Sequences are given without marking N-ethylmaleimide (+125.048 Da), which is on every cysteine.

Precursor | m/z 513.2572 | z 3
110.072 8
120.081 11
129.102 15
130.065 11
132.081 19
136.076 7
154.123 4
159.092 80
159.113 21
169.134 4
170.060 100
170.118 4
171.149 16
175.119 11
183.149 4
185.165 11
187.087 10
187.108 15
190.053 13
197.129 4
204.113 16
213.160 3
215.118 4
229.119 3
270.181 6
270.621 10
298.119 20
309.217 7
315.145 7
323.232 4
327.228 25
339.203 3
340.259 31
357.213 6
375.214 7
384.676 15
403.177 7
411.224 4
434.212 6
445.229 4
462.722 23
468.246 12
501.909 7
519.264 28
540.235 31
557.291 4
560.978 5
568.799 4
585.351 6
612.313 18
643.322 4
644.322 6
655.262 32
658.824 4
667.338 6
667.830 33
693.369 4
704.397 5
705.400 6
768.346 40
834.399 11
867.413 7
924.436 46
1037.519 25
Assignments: 175.119 (y1 +R); 403.177 (y2 +C); 540.235 (y3 +H); 270.621 (y3(2+)); 655.262 (y4 +D); 768.346 (y5 +L); 384.676 (y5(2+)); 867.413 (y6 +V); 434.212 (y6(2+)); 924.436 (y7 +G); 462.722 (y7(2+)); 1037.519 (y8 +L); 519.264 (y8(2+)); 568.799 (y9(2+) +V); 612.313 (y10(2+) +S); 315.145 (b2 +WQ); 667.338 (y11-18(2+)); 667.830 (y11-17(2+)); 298.119 (b2-17); 159.113 (internal SV-28); 185.165 (internal VL-28); 187.108 (internal SV); 213.160 (internal VL); 229.119 (internal LD); 270.181 (internal VLG); 357.213 (internal SVLG); 110.072 (imm H); 159.092 (imm W)
Likeliest peptide: WQSVLGVLDHCR
Reliability: high
Formula: C68H104N20O19S | Calculated monoisotopic mass: 1536.7507 Da | Mass error: -0.6 ppm | Share of listed intensity explained: 57% | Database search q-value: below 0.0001 | Neutral mass: 1536.750 Da

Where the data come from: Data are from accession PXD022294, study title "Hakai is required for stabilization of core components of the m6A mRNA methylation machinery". Sample organism: Drosophila melanogaster. Recorded for this sample: strain: S2R+; material: cells; genotype: control knockdown (lacZ dsRNA). Proteolysis: trypsin. Instrument = Q Exactive Plus; fragmentation = HCD.